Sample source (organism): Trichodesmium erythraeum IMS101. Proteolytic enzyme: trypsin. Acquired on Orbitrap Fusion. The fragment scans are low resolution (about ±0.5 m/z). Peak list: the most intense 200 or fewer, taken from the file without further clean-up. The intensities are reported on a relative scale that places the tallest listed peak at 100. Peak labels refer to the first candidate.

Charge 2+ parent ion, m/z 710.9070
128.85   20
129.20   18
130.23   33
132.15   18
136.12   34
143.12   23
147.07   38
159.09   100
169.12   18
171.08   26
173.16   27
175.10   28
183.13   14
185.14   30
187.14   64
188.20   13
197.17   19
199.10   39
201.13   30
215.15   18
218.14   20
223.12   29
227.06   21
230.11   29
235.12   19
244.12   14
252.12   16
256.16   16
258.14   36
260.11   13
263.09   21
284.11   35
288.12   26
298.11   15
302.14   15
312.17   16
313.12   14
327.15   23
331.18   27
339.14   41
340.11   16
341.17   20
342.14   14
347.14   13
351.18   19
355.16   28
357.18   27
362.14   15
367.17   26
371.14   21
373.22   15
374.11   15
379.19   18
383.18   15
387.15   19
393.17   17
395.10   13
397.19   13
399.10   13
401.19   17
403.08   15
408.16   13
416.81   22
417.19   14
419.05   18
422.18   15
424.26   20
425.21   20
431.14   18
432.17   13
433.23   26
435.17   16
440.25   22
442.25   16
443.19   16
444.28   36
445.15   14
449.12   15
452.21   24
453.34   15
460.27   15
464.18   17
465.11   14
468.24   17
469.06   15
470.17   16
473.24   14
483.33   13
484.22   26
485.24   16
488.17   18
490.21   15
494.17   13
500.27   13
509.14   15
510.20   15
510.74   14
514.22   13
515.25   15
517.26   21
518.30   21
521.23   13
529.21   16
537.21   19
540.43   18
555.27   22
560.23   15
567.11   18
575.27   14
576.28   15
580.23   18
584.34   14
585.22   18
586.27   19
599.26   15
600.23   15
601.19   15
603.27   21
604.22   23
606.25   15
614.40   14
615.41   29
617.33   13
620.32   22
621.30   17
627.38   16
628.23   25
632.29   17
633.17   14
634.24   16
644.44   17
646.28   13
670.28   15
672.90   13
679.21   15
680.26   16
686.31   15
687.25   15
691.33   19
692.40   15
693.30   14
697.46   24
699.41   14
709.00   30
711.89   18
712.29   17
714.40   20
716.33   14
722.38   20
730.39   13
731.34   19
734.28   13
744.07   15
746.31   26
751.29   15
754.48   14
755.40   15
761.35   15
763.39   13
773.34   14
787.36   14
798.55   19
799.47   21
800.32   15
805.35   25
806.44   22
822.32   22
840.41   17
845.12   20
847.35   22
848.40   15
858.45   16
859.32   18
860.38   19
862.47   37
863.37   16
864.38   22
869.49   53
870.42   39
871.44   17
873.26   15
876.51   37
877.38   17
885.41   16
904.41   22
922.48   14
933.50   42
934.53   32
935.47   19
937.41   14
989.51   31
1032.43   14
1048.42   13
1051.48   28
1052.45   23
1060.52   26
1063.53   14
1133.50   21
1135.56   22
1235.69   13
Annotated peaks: y1 147.07 | a2 159.09 | b2 187.14 | y2 218.14 | a3 260.11 | b3 288.12 | y3 331.18 | a4 347.14 | b4-H2O 357.18 | y4 444.28 | y4 isotope 445.15 | a5 460.27 | b5 488.17 | y6 614.40 | y7 761.35 | y8 862.47 | y8 isotope 863.37 | b9 864.38 | y9 933.50
Best candidate: SVTSLATM[Oxidation]GLLLAK
Match confidence: very high, 99%
Mods: oxidation on M8
Theoretical neutral mass: 1419.8007 Da
Precursor mass error: -0.9 ppm
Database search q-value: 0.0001
Source protein: ABC transporter related (Tery_0199, Q119Y6)
Position in protein: 49-62
Observed mass: 1419.799 Da